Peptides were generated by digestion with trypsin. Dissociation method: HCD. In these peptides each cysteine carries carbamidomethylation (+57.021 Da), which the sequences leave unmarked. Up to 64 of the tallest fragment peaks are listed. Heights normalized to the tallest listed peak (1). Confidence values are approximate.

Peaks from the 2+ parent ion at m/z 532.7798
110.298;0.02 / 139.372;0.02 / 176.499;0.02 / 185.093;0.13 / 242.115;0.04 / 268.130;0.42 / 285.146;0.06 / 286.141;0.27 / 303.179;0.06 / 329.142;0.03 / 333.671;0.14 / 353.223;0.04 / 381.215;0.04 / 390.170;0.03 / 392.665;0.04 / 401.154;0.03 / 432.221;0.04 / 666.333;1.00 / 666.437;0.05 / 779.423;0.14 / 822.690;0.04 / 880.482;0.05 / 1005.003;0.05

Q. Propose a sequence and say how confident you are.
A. (+42.01)-AATLPHEQR (prob. 99%)

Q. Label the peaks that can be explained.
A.
666.33  y5
268.13  b3-H2O
286.14  b3
333.67  y5++
779.42  y6
185.09  b2
285.15  y4++
303.18  y2
381.22  b4-H2O
432.22  y3